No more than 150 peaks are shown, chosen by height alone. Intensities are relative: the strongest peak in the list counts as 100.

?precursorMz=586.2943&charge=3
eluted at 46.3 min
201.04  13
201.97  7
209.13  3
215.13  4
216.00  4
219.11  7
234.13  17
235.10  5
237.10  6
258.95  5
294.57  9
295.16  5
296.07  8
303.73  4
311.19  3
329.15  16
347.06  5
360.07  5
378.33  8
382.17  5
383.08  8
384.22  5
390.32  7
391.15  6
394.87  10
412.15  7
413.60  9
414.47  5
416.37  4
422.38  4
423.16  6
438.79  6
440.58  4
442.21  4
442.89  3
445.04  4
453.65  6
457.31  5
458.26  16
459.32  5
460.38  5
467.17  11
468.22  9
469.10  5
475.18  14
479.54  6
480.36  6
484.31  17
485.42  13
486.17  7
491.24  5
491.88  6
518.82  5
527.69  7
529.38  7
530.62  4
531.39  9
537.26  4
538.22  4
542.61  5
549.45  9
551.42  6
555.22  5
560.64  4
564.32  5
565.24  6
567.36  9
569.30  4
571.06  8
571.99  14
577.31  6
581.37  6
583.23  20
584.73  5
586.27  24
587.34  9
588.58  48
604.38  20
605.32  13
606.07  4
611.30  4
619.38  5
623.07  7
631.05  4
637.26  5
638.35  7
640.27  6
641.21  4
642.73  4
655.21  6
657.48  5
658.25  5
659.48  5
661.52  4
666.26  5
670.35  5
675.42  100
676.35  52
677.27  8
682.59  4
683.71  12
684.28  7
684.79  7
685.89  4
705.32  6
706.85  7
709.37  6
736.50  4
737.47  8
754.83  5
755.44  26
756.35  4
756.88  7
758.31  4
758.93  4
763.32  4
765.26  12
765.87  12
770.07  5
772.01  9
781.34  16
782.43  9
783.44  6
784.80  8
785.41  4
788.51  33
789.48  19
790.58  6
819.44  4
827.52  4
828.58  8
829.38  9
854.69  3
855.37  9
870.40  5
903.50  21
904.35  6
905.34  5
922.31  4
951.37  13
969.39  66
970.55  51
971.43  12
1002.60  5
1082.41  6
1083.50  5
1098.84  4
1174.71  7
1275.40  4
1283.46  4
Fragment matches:
ion	m/z
y2	234.13
b4-H2O or y3-H2O	329.15
b8 2+	378.33
y7 2+	394.87
y4-NH3	458.26
y4-NH3 iso1	459.32
y4	475.18
b5	484.31
b6	583.23
y5	604.38
b7	640.27
y6	675.42
y6 iso1	676.35
b8	755.44
b8 iso1	756.35
y7	788.51
y7 iso1	789.48
y8	903.50
y8 iso1	904.35
b10-H2O	951.37
b10	969.39
b10 iso1	970.55
y9	1002.60
y11	1174.71
Best candidate: TSSAHVGDVDIAEQLSK - very high
Calculated monoisotopic mass: 1755.8639 Da; Explained intensity: 40%; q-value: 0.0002; Observed mass: 1755.861 Da; Residues whose order the peaks leave open: T1-H5, Q14-L15, S16-K17

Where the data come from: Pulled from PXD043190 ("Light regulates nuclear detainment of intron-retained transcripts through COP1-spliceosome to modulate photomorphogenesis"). The biological material was derived from Arabidopsis thaliana. The proteins were cleaved with trypsin. MS/MS on Orbitrap Fusion, fragmentation by HCD. Fragment tolerance: 0.5 m/z.